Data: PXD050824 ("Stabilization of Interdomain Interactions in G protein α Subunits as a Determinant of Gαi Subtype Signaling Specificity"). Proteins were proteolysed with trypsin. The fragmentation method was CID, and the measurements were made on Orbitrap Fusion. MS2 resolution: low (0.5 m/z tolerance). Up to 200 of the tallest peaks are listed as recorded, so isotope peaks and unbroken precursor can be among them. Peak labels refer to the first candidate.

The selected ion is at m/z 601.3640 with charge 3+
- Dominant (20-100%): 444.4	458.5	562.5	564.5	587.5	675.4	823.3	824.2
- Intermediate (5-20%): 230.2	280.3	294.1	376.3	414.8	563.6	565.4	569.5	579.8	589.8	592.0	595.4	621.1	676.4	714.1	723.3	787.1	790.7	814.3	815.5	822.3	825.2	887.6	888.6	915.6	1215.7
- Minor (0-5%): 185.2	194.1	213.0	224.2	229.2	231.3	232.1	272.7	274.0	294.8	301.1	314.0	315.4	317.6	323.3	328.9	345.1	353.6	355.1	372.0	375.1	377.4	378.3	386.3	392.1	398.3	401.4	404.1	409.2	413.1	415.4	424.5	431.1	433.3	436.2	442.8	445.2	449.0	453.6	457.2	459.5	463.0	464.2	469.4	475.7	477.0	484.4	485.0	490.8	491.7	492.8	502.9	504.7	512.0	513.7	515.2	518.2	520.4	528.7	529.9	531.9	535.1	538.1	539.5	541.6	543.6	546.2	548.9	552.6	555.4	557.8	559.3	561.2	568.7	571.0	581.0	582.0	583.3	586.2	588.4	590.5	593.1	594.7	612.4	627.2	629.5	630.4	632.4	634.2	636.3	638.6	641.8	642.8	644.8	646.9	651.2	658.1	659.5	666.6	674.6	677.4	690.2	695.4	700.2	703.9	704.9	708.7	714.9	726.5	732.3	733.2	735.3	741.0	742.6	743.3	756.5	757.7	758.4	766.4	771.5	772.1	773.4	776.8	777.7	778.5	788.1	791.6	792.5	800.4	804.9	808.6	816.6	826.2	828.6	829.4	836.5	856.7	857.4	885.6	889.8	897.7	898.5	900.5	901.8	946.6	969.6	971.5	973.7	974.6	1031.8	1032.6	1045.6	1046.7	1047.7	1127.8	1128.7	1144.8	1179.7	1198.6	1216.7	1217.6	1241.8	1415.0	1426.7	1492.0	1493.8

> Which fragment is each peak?
y(1) 376.3; y(2) 562.5; y(3) 675.4; y(5) 887.6; y(5)^2+ 444.4; y(6) 974.6; y(9) 1215.7; b(1) 587.5; b(3)^2+ 386.3; b(5) 915.6; b(5)^2+ 458.5; b(7)^2+ 564.5; b(8)^2+ 621.1; b(9)^2+ 714.1; precursor-18^3+ 595.4; y(1) M+1 377.4; b(1) M+1 588.4; y(3) M+1 676.4; y(5) M+1 888.6; y(9) M+1 1216.7

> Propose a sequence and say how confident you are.
[+229.1629]-K[+229.1629]PSGSPDLWK[+229.1629]
Reliability: 99%

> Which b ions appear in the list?
b1, b3, b5, b7, b8 and b9.

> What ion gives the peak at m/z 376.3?
Identity of m/z 376.3: y(1) - the last residue (K), charge 1+.

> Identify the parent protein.
Chromosome alignment-maintaining phosphoprotein 1 (CHAMP1, Q96JM3), residues 441 to 450.

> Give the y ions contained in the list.
y1, y2, y3, y5, y6 and y9.